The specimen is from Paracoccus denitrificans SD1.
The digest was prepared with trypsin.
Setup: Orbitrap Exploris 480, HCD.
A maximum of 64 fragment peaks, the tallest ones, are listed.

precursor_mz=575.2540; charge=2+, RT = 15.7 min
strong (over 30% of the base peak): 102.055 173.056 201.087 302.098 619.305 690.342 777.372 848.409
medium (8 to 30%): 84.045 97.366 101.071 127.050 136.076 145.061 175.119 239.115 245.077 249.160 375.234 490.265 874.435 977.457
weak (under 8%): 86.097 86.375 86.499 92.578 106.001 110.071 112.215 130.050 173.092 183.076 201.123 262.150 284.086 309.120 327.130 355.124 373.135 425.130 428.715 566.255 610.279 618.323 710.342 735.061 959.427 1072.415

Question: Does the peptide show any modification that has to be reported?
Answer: No modification to report.

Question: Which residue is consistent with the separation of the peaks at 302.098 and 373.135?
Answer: The two peaks differ by 71.037; this matches alanine (A), residue mass 71.037.

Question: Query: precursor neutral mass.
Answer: The expression (m/z − 1.00728) × 2 evaluates to 1148.493 Da.

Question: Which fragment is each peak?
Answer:
y1	175.119
y2	262.150
y3	375.234
y4	490.265
y5	619.305
y6	690.342
y7	777.372
y8	848.409
y9	977.457
b2	173.056
b3	302.098
b4	373.135
b3-H2O	284.086
b4-H2O	355.124
a2	145.061
p-H2O++	566.255
int(EA-CO)	173.092
int(EA-H2O)	183.076
int(EA)	201.087
int(LS)	201.123
int(DE)	245.077
imm. E-H2O	84.045
imm. L/I	86.097
imm. E	102.055

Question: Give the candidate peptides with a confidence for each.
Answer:
#1 GDEASAEDLSR (confidence 0.99)

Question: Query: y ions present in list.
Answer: y1, y2, y3, y4, y5, y6, y7, y8 and y9.

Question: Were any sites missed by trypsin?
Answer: Zero missed sites.

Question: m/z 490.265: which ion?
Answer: At m/z 490.265 the ion is y4, which denotes the last 4 residues (DLSR), charge 1+.

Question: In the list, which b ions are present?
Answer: b2, b3 and b4.